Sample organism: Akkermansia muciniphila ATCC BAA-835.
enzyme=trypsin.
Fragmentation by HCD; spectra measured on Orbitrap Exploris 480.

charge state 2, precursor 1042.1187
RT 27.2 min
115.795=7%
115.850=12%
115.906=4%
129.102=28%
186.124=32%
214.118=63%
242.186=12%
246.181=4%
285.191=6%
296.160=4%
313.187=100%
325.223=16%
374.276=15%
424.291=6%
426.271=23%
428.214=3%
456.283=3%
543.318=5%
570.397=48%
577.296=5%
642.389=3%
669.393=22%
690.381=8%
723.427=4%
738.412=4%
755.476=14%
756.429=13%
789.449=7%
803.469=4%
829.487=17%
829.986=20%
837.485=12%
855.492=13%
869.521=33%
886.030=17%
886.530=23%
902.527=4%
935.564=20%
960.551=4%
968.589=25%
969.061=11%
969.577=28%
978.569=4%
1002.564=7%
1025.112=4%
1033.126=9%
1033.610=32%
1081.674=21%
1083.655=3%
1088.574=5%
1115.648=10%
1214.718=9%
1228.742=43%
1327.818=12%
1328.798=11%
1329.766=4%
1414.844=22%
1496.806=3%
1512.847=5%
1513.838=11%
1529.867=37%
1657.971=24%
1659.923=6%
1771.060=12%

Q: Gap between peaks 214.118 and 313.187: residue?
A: A residue mass of 99.068, that of valine (V), matches the observed gap of 99.069.

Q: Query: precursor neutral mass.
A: 2082.223 Da, calculated as (m/z − 1.00728) × 2.

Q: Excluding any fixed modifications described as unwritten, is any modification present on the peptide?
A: Modifications to report: none.

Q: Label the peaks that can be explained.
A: {"246.181": "y2 +VK", "374.276": "y3 +K", "570.397": "y5 +PV", "755.476": "y7 +GQ", "869.521": "y8 +N", "968.589": "y9 +V", "1081.674": "y10 +L", "1228.742": "y11 +F", "1327.818": "y12 +V", "1414.844": "y13 +S", "1529.867": "y14 +D", "1657.971": "y15 +K", "829.487": "y15++", "1771.060": "y16 +I", "886.030": "y16++", "935.564": "y17++ +V", "214.118": "b2 +NV", "313.187": "b3 +V", "426.271": "b4 +I", "669.393": "b6 +KD", "756.429": "b7 +S", "855.492": "b8 +V", "1002.564": "b9 +F", "1115.648": "b10 +L", "1214.718": "b11 +V", "1513.838": "b14 +NGQ", "969.061": "b18++", "129.102": "y1-H2O", "1512.847": "y14-NH3", "296.160": "b3-NH3", "738.412": "b7-H2O", "837.485": "b8-H2O", "1496.806": "b14-NH3", "960.551": "b18-NH3++", "186.124": "a2", "285.191": "a3", "1033.610": "prec-NH3++", "242.186": "internal IK", "325.223": "internal PVK", "424.291": "internal PVKV", "456.283": "internal VIKD", "829.986": "y15++ isotope", "886.530": "y16++ isotope"}

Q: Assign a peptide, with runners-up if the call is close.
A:
1. NVVIKDSVFLVNGQPVKVK | 0.99